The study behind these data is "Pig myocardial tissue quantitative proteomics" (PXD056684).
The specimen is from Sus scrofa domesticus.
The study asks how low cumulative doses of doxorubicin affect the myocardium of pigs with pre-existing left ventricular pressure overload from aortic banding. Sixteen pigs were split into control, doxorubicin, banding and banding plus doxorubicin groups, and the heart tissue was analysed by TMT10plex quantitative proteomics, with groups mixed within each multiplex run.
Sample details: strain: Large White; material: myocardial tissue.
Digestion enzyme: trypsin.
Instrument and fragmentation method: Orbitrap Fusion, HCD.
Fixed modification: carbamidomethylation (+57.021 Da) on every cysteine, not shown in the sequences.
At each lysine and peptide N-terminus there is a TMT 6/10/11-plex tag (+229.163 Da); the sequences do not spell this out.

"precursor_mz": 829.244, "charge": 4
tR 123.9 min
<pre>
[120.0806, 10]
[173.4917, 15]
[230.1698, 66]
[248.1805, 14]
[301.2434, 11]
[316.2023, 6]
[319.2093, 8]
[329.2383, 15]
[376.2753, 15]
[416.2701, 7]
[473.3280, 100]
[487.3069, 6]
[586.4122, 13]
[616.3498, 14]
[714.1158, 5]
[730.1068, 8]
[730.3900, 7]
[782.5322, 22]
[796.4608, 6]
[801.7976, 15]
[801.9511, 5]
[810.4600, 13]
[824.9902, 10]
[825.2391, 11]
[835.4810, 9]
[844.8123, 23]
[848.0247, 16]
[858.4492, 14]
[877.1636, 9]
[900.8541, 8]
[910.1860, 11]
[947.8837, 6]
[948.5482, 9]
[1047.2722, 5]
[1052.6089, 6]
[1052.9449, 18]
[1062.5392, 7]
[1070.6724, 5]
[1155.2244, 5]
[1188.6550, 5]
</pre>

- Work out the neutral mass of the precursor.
  The value is 3312.947 Da, the product of (m/z − 1.00728) and 4.

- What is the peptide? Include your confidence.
  VSAENQFGISKPLKSEEPVIPK (0.99)

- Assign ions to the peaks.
  120.0806: imm. F, 230.1698: tag ion, 301.2434: a1, 329.2383: b1, 376.2753: y1, 416.2701: b2, 473.3280: y2, 487.3069: b3, 586.4122: y3, 616.3498: b4, 730.3900: b5, 782.5322: y5, 801.7976: b16^3+, 801.9511: b11-NH3^2+, 810.4600: b11^2+, 824.9902: prec-NH3^4+, 825.2391: prec-NH3^4+ iso1, 844.8123: b17^3+, 848.0247: y11^2+, 858.4492: b6, 877.1636: b18^3+, 910.1860: b19^3+, 947.8837: b20^3+, 1062.5392: b8, 1155.2244: y15^2+

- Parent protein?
  Titin (A0A480SN35), residues 25077 to 25098; the same sequence is also encoded elsewhere (other genes: 18).

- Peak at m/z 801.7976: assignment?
  At m/z 801.7976: b16^3+, corresponding to the first 16 residues (VSAENQFGISKPLKSE), charge 3+.

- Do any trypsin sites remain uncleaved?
  The sequence shows 1: after K14.

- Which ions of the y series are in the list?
  y1, y2, y3, y5, y11 and y15.